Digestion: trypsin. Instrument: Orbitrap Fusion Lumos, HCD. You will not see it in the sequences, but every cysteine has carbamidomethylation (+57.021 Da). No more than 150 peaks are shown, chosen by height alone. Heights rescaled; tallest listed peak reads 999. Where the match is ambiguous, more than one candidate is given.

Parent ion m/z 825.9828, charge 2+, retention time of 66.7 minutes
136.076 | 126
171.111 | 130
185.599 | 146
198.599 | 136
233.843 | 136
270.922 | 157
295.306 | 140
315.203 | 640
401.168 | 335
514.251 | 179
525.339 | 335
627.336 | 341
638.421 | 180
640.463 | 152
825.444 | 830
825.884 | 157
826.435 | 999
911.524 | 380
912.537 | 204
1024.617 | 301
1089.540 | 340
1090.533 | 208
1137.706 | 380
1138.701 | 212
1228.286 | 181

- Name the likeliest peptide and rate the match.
  SPTDILISWLPIPAK (0.90)

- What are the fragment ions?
  315.203	y3
401.168	b4
514.251	b5
525.339	y5
627.336	b6
638.421	y6
911.524	y8
1024.617	y9
1137.706	y10
1138.701	y10 13C